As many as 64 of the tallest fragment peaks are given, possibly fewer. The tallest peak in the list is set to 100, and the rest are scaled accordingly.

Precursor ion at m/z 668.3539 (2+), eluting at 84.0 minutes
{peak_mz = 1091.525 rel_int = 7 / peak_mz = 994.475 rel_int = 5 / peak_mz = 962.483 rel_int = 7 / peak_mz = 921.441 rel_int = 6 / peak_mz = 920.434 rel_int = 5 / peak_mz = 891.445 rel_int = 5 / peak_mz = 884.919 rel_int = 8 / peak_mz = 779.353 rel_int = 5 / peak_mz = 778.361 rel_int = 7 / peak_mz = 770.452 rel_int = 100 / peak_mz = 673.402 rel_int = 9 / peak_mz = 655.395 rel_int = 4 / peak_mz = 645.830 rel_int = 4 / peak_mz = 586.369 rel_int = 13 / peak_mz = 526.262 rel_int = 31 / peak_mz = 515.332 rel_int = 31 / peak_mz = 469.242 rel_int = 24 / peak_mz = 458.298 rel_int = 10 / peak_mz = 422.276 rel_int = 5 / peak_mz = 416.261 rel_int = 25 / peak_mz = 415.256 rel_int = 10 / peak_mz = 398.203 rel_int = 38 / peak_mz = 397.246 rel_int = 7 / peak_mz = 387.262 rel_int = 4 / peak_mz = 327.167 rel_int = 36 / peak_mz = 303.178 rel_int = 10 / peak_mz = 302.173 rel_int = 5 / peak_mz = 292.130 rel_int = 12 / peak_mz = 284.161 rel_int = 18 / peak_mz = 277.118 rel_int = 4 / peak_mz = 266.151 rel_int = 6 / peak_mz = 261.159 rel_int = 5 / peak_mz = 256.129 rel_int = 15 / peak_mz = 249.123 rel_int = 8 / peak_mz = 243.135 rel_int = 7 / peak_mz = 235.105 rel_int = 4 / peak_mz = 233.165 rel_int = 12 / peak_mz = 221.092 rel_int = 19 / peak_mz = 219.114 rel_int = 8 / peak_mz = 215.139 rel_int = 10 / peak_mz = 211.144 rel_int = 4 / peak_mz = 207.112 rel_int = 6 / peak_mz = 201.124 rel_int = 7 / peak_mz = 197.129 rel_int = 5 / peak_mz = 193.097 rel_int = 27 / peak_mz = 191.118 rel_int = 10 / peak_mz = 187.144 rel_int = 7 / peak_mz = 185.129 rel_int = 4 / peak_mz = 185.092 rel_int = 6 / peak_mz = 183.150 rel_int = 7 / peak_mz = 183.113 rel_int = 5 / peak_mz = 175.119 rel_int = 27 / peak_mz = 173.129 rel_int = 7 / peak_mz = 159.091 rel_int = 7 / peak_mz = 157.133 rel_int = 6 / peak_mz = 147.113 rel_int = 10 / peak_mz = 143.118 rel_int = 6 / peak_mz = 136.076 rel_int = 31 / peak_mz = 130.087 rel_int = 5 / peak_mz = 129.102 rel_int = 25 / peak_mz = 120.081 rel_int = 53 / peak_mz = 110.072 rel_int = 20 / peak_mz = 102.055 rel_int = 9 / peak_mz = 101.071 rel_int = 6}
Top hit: LSTLC(+47.98)PSAVLQR (probable)
Elemental formula: C55H98N16O20S; Monoisotopic mass: 1334.6864 Da; Precursor mass error: +5.1 ppm; Bond coverage: 10 of 11; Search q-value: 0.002; Protein match: Cullin-associated NEDD8-dissociated protein 1 (CAND1, Q86VP6); Precursor neutral mass: 1334.693 Da; Stretches of unproven order: L1-S2
Fragment matches:
175.12,y1
303.18,y2
416.26,y3
515.33,y4
586.37,y5
673.40,y6
770.45,y7
921.44,y8
201.12,b2
302.17,b3
415.26,b4
920.43,b9
655.40,y6-H2O
183.11,b2-H2O
284.16,b3-H2O
397.25,b4-H2O
173.13,a2
387.26,a4
256.13,int. PSA
101.07,Q immonium

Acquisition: Sample origin: Homo sapiens. Sample conditions: material: anti-Flag immunoprecipitate from whole-cell lysate; extract: Flag affinity pull-down, SDS-PAGE gel bands. Peptides were generated by digestion with trypsin. Which instrument and fragmentation? Q Exactive HF and HCD.